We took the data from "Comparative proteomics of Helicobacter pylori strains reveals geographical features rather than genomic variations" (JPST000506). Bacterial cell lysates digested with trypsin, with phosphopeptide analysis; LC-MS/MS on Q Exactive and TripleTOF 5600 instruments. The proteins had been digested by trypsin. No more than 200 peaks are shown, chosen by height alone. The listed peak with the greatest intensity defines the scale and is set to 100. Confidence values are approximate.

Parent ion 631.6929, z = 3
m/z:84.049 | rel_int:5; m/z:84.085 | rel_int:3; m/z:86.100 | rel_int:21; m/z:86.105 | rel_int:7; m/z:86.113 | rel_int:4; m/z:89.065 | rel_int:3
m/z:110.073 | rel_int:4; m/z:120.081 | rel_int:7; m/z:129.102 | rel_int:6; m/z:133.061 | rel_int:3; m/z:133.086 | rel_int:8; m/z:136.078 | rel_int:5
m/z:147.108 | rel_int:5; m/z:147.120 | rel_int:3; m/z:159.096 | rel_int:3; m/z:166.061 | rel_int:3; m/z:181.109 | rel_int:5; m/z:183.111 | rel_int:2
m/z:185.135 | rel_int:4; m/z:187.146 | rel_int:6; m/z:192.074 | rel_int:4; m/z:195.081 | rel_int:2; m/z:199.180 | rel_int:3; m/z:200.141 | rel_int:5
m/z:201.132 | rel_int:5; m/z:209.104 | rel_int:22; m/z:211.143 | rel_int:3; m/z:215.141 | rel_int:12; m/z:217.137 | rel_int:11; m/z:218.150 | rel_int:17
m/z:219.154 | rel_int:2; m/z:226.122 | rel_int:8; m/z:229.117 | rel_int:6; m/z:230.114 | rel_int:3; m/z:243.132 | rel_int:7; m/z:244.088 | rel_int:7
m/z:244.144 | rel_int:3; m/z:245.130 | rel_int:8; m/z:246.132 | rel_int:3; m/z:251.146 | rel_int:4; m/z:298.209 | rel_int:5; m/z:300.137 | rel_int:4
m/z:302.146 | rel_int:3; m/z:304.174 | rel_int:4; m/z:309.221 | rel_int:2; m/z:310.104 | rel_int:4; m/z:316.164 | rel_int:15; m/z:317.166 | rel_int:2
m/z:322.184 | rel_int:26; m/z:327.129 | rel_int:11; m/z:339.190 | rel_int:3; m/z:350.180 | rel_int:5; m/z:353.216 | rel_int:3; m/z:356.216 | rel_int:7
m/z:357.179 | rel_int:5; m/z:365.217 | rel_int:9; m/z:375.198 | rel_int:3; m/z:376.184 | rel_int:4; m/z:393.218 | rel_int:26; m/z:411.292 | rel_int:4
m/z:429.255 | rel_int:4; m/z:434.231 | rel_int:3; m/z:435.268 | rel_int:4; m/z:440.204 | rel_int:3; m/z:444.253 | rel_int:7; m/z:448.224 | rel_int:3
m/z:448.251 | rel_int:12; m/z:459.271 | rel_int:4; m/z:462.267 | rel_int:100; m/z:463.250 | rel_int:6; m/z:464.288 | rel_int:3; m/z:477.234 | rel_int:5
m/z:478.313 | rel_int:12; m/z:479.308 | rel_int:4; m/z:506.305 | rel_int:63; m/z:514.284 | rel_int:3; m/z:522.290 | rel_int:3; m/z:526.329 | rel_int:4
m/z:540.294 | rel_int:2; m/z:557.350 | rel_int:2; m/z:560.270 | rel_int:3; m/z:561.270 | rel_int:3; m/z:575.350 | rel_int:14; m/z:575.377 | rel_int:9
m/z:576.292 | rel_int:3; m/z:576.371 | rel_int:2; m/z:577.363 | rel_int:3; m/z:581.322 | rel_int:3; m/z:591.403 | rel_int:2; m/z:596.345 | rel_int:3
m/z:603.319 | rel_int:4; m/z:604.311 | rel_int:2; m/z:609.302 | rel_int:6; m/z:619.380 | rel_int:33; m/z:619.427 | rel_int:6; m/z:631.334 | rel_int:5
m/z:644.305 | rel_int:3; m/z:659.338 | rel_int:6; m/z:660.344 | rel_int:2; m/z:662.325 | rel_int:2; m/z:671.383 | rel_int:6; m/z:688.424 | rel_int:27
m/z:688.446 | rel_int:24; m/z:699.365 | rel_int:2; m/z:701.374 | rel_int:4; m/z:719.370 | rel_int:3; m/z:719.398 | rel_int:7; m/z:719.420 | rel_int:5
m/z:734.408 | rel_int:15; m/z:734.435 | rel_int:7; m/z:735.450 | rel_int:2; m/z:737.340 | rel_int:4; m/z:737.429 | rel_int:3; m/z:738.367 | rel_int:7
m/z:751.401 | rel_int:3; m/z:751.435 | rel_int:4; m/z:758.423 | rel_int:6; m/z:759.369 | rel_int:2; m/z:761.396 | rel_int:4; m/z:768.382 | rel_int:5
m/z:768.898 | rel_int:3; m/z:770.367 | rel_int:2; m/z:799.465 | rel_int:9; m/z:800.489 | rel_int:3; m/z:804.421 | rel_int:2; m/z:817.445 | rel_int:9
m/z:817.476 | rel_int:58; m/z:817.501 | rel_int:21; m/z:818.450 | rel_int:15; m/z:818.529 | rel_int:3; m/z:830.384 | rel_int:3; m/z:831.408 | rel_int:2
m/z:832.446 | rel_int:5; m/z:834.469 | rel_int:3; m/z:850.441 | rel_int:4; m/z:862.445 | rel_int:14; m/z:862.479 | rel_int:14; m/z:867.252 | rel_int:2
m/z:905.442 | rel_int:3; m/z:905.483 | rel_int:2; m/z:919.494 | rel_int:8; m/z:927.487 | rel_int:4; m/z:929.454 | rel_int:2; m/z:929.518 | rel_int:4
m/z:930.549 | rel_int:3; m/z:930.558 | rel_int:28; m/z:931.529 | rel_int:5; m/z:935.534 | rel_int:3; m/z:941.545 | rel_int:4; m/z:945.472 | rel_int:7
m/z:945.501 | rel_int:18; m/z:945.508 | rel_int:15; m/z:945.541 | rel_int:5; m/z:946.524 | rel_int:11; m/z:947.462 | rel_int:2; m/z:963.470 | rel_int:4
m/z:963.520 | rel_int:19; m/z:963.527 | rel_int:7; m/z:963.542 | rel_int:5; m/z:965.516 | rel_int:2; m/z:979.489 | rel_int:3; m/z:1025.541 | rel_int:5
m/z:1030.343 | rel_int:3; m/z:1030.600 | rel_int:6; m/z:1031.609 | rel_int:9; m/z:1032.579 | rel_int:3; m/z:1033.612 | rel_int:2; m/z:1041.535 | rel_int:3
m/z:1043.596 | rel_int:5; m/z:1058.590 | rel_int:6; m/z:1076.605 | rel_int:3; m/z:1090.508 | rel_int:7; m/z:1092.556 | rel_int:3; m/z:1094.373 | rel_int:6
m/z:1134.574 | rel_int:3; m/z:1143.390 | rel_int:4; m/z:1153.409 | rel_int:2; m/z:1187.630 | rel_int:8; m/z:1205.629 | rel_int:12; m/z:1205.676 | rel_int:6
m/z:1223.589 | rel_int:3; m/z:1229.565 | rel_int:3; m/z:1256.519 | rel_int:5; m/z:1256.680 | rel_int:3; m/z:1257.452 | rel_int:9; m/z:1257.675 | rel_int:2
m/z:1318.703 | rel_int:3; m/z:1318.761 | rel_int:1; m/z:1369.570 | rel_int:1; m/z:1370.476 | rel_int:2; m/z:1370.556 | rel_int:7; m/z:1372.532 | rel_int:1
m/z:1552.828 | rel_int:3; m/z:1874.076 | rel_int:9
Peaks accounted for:
218.150,y2
365.217,y3
183.111,y3(2+)
462.267,y4
575.350,y5
688.446,y6
817.476,y7
930.558,y8
1031.609,y9
209.104,b2
322.184,b3
393.218,b4
506.305,b5
619.380,b6
734.408,b7
862.479,b8
963.527,b9
1076.605,b10
1205.676,b11
603.319,b11(2+)
1318.703,b12
129.102,y1-H2O
799.465,y7-H2O
1256.680,y11-H2O
834.469,y15-NH3(2+)
304.174,b3-H2O
945.508,b9-H2O
1058.590,b10-H2O
1187.630,b11-H2O
181.109,a2
478.313,a5
211.143,internal-LP
229.117,internal-ID
230.114,internal-QT
243.132,internal-LE
251.146,internal-HL
298.209,internal-LAI
316.164,internal-PFA
356.216,internal-LEL
411.292,internal-LAII
435.268,internal-HLAI
110.073,immonium H
120.081,immonium F
219.154,y2 iso1
317.166,internal-PFA iso1
1257.675,y11-H2O iso1
Top candidate: AHLAIIDQTLELLPFAK (99%)
Elemental formula: C89H145N21O24
Mass error: -10.7 ppm
Backbone bonds with an ion: 14 of 16
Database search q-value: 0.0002
From protein: Probable nicotinate-nucleotide adenylyltransferase (nadD, A0AB37UZP4)
Residues: 26-42
Organism: Helicobacter pylori
Neutral mass: 1892.057 Da